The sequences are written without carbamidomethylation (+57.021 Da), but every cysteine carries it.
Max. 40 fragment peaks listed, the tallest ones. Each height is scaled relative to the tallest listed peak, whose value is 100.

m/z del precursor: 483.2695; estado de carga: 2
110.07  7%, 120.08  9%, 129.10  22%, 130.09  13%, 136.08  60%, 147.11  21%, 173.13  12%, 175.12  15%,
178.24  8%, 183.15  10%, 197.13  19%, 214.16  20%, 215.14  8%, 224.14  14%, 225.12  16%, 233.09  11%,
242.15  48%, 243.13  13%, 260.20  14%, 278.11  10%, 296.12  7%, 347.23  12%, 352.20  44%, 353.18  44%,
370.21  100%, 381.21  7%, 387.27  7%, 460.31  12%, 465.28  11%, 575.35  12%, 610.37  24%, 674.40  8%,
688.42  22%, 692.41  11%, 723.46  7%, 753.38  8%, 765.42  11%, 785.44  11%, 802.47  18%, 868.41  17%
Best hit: YNLDLSIK (99%)
Molecular formula: C44H72N10O14
Calculated monoisotopic mass: 964.5229 Da
Cleavage: one end was not made by the enzyme
Order taken from the database: none
What each peak is:
- y(1), 147.11
- y(2), 260.20
- y(3), 347.23
- y(4), 460.31
- y(5), 575.35
- y(6), 688.42
- y(7), 802.47
- b(2), 278.11
- y(1)-H2O, 129.10
- y(1)-NH3, 130.09
- y(7)-NH3, 785.44
- imm. Y, 136.08

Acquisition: The sample derives from Moorella thermoacetica ATCC 39073. Conditions of this sample: strain: ATCC 39073. Protein digestion was performed with trypsin. Which instrument and fragmentation? Orbitrap Fusion Lumos and HCD.